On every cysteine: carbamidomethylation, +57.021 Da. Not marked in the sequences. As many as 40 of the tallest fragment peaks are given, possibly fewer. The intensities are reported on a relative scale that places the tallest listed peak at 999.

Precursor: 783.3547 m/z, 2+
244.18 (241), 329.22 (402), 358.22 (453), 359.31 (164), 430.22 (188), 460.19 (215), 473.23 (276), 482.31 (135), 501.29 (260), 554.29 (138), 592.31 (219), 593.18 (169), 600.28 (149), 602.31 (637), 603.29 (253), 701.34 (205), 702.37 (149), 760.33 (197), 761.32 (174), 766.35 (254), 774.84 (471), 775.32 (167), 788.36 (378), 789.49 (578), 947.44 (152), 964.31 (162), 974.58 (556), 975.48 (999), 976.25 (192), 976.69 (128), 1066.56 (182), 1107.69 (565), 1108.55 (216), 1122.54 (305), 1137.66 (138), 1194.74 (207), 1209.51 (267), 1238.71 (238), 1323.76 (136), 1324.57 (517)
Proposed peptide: LEDSFWSVEDNPK [very strong]
Formula: C70H100N16O25 | Theoretical neutral mass: 1564.7046 Da | Mass error: -6.2 ppm | Cleavages seen: 7 of 12 | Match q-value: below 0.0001 | Protein: Nuclear migration protein nudC (AB1Y20_006413, A0AB34J353) | Measured neutral mass: 1564.695 Da
Peak annotations: y2 244.18, y4 473.23, y5 602.31, y6 701.34, y7 788.36, y8 974.58, y11 1323.76, b5 592.31, b8 964.31, b6-18 760.33, y3 or b3 358.22, precursor-18^2+ 774.84, precursor-17^2+ 775.32, y5 13C 603.29

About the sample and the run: Organism(s): Prymnesium parvum. Experimental condition: strain: 12B1; material: lyophilized cell pellet; extract: tryptic peptides (urea/SDS lysate). Protease: trypsin. The mass spectrometer used was Orbitrap Fusion, with CID as the fragmentation method. Fragment tolerance: 0.5 m/z.